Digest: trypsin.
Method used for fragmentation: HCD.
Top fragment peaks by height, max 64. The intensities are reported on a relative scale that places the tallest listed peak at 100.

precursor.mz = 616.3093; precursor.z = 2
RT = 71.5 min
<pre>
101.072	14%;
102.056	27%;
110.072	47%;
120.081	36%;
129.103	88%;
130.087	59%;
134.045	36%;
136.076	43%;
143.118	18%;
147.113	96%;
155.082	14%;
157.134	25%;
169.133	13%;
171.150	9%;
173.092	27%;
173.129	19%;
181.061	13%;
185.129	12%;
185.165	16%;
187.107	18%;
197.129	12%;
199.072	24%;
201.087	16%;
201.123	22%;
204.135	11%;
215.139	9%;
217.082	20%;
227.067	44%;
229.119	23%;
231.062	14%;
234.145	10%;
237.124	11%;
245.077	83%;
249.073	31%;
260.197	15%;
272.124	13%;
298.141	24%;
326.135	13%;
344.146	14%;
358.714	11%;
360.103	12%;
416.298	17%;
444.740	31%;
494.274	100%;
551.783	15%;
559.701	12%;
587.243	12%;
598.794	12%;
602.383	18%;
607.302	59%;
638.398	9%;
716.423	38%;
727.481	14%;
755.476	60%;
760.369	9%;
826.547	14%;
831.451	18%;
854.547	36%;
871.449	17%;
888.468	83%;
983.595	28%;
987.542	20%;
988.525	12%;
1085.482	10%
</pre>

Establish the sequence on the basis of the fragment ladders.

The precursor ion (m/z 616.3093, charge 2+) has a neutral mass of 1230.604 Da.

The y series is read from the C-terminus and starts from water plus a proton (19.018):
y1 147.113: +128.095 = K
y2 260.197: +113.084 = L/I
y3 416.298: +156.101 = R
y4 602.383: +186.085 = W
y5 716.423: +114.040 = N
y6 831.451: +115.028 = D
y7 888.468: +57.017 = G
y8 987.542: +99.074 = V
Step from the last y ion to MH+: 244.07 = possibly D + E, or M(+15.99) + P (order not shown)

With a proton (1.007) as the starting point, the b ladder from the N-terminus reads:
b2 245.077: +244.070 = possibly D + E, or M(+15.99) + P (order not shown)
b3 344.146: +99.069 = V

Sequence with mass gaps: <244.070>VGDNWRLK. L stands for leucine or isoleucine, which have the same mass.

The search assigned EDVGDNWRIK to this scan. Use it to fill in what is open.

244.070 = ED (calculated 244.070)
Whole peptide: calculated 1230.599 Da, measured 1230.604.

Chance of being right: 99%
Fragment assignments:
494.274: y8²⁺
147.113: y1
129.103: y1-H2O
245.077: b2
888.468: y7
607.302: precursor-H2O²⁺
130.087: y1-NH3
227.067: b2-H2O
716.423: y5
444.740: y7²⁺
102.056: a1
987.542: y8
217.082: a2
602.383: y4
831.451: y6
416.298: y3
871.449: y7-NH3
551.783: y9²⁺
260.197: y2
344.146: b3
272.124: internal DVG
326.135: b3-H2O
358.714: y5²⁺